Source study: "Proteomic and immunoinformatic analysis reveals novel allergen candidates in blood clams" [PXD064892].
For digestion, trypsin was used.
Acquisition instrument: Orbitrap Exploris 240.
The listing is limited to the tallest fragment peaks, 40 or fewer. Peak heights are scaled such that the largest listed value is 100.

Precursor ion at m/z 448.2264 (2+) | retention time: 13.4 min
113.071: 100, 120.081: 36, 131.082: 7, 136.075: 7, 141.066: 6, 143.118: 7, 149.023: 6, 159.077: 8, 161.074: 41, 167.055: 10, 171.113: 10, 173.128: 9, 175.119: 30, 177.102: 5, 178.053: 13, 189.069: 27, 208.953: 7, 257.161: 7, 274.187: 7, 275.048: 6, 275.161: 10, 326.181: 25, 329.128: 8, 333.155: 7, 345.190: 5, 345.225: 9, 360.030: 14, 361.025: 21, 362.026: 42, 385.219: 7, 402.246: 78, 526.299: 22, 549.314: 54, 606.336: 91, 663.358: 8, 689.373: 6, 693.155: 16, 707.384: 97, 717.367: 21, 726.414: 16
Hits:
1. GMTGFGAVR (0.99)
Modified residues: none | Molecular formula: C38H62N12O11S | Mass error: +0.1 ppm | Share of listed intensity explained: 62% | Measured neutral mass: 894.438 Da
Peak identities:
mz,ion
175.12,y1
274.19,y2
345.23,y3
402.25,y4
549.31,y5
275.16,y5++
606.34,y6
707.38,y7
189.07,b2
257.16,y2-NH3
385.22,y4-NH3
689.37,y7-H2O
345.19,y7-H2O++
329.13,b4-H2O
161.07,a2
131.08,internal TG-CO
141.07,internal TG-H2O
143.12,internal AV-CO
159.08,internal TG
171.11,internal AV
333.16,internal GFGA
120.08,imm. F